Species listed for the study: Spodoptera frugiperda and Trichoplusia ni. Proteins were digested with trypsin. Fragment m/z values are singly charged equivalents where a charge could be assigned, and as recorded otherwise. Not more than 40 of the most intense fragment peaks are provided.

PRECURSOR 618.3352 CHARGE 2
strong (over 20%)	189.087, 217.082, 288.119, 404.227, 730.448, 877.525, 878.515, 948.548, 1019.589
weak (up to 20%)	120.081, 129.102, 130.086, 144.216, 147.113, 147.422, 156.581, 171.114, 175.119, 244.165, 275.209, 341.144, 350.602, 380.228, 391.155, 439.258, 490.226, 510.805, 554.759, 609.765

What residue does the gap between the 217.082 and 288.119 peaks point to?
With a residue mass of 71.037, alanine (A) matches the gap of 71.037.

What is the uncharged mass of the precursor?
It comes to 1234.656 Da, via (m/z − 1.00728) × 2.

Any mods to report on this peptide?
Nope.

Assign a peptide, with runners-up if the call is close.
SEAAFIDNLKK (prob. 0.99)

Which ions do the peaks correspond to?
147.113 y1
275.209 y2
730.448 y6
877.525 y7
439.258 y7(2+)
948.548 y8
1019.589 y9
217.082 b2
288.119 b3
129.102 y1-H2O
130.086 y1-NH3
341.144 b4-H2O
189.087 a2
490.226 internal FIDN
120.081 F immonium

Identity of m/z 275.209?
m/z: 275.209 | Ion: y2 | Description: the last 2 residues (KK), charge 1+

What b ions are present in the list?
b2 and b3.

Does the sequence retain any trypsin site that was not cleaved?
It contains 1, located after K10.

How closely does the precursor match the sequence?
The calculated m/z is 618.3352, so the error is +0.1 ppm.